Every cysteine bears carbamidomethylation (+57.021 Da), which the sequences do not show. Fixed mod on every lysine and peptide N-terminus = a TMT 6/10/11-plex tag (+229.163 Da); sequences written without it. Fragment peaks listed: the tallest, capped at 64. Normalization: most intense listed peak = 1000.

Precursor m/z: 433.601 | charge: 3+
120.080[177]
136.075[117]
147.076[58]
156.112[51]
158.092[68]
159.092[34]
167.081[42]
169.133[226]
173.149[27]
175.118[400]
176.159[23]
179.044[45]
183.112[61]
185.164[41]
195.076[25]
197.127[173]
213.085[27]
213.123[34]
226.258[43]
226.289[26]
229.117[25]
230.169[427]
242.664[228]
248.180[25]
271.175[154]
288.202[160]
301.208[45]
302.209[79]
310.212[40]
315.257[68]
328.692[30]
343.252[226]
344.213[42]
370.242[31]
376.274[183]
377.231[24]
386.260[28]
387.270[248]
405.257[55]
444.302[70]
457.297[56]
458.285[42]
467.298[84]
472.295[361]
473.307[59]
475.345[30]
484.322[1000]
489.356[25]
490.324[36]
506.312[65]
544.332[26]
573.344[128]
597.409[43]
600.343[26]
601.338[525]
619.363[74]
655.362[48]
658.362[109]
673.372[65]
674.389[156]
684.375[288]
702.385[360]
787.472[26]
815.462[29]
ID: LEETLPVIR
Probability: 0.99
Calculated monoisotopic mass: 1297.7808 Da; Intensity explained: 73%; Cleavages seen: 8 of 8; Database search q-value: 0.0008; From protein: ATPase GET3 (GET3, O43681); Residues: 222-230; Precursor neutral mass: 1297.781 Da; Residues whose order the peaks leave open: none
Peaks accounted for:
y4	484.32
b3	601.34
cleaved tag	230.17
y1	175.12
b2	472.30
b4	702.39
b4-18	684.38
y3	387.27
y4(2+)	242.66
b1	343.25
internal PV-28	169.13
internal PV	197.13
y2	288.20
a4	674.39
y2-17	271.18
a3	573.34
y4-17	467.30
a2	444.30
y1-17	158.09
a1	315.26
y5	597.41
internal LPV	310.21
y3-17	370.24
b5	815.46
a5	787.47

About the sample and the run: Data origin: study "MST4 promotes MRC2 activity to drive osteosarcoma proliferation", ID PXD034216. Species sampled: Homo sapiens. The sample: strain: SaOS-2; material: osteosarcoma cells; tmt mix: MST4 overexpression and empty vector control, three replicates each. enzyme=trypsin. Instrument = Orbitrap Fusion; fragmentation = HCD.